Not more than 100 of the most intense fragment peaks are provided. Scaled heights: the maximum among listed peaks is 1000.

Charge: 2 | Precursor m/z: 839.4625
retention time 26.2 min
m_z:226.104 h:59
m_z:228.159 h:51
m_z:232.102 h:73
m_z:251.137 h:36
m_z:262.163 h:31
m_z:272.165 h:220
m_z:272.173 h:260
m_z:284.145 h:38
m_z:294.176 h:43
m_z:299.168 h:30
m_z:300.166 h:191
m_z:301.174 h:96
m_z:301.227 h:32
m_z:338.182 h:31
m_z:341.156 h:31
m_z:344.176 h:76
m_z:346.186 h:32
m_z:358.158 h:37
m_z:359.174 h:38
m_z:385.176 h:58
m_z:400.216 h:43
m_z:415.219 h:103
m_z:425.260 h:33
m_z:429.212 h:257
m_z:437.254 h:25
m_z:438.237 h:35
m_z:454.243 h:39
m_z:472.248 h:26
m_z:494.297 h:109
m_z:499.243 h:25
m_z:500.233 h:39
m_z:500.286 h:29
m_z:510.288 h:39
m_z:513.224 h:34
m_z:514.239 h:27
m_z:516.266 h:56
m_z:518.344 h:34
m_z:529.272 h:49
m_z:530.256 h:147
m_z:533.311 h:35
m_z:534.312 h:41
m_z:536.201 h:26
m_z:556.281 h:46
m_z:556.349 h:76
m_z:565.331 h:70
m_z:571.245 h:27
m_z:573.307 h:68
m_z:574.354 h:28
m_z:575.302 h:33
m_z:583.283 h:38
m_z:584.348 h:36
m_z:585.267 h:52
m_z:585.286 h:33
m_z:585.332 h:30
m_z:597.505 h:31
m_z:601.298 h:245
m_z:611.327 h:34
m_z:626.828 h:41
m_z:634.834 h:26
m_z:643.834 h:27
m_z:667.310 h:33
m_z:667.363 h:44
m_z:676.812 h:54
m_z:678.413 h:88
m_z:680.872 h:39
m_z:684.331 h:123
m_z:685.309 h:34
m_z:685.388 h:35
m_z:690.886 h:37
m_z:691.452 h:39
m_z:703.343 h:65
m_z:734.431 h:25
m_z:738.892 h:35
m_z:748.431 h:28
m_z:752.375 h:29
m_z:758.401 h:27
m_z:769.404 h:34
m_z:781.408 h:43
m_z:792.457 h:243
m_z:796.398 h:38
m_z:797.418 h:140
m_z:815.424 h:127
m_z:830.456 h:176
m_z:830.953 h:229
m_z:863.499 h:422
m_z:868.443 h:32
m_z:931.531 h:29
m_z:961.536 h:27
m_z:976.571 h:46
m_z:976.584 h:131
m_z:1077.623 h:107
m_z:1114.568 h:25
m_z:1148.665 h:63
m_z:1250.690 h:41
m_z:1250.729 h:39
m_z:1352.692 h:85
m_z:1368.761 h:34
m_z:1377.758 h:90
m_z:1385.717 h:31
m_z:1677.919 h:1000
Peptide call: WLETATLANIATVFK
Assignment confidence: almost certain
Mass error: -2.0 ppm
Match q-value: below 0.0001
Order not fixed by the main ion series: W1-L2, T12-V13, F14-K15
Ion assignments:
272.173 a(2)
294.176 y(2)
299.168 int(LAN)
300.166 b(2)
344.176 int(LET)
400.216 int(TLAN)
415.219 int(LETA)
429.212 b(3)
494.297 y(4)
530.256 b(4)
565.331 y(5)
573.307 a(5)
583.283 b(5)-H2O
601.298 b(5)
678.413 y(6)
680.872 y(13)-H2O++
684.331 b(6)-H2O
792.457 y(7)
797.418 b(7)-H2O
815.424 b(7)
830.456 precursor-H2O++
830.953 precursor-NH3++
863.499 y(8)
868.443 b(8)-H2O
976.584 y(9)
1077.623 y(10)
1148.665 y(11)
1677.919 precursor

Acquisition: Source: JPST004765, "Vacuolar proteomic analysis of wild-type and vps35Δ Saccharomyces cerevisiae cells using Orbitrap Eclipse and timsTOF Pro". The origin of the sample is Saccharomyces cerevisiae. Digested with trypsin.